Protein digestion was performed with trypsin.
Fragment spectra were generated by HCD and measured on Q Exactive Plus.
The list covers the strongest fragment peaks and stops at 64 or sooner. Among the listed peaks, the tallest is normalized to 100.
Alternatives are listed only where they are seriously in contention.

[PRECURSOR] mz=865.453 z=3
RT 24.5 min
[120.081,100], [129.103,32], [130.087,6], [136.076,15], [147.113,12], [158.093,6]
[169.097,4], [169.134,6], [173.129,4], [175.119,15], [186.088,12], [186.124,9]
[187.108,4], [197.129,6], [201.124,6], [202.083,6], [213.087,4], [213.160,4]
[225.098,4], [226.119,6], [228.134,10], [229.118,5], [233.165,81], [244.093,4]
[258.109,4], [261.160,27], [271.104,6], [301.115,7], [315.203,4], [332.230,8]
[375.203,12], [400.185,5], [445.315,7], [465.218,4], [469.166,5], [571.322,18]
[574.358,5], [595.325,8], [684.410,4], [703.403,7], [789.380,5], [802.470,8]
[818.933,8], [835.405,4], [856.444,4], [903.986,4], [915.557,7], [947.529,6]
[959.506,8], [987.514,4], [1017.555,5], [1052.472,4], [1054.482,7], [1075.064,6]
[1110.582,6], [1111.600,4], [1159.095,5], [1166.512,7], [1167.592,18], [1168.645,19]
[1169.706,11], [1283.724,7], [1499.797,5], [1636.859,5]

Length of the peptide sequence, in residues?
A total of 24 residues.

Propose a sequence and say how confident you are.
FLNADVQGIHSEN[Deamidated]GPVLVEELGKK, fairly confident

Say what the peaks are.
ion	m/z
y1	147.113
y3	332.230
y4	445.315
y5	574.358
y6	703.403
y7	802.470
y8	915.557
y12	1283.724
y14	1499.797
y15	1636.859
y15(2+)	818.933
y17(2+)	903.986
y19(2+)	1017.555
y20(2+)	1075.064
y21(2+)	1110.582
b2	261.160
b3	375.203
y1-H2O	129.103
y1-NH3	130.087
y3-NH3	315.203
y18-NH3(2+)	959.506
y22-NH3(2+)	1159.095
a2	233.165
internal NA-CO	158.093
internal PV-CO	169.134
internal NA	186.088
internal GK	186.124
internal PV	197.129
internal VE-CO	201.124
internal VL	213.160
internal HS	225.098
internal LN	228.134
internal VE	229.118
internal NAD	301.115
internal NADV	400.185
internal HSEN[Deamidated]	469.166
F immonium	120.081

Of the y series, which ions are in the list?
y1, y3, y4, y5, y6, y7, y8, y12, y14, y15, y17, y19, y20 and y21.

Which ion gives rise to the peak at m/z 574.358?
m/z 574.358 = y5; the last 5 residues (ELGKK), charge 1+.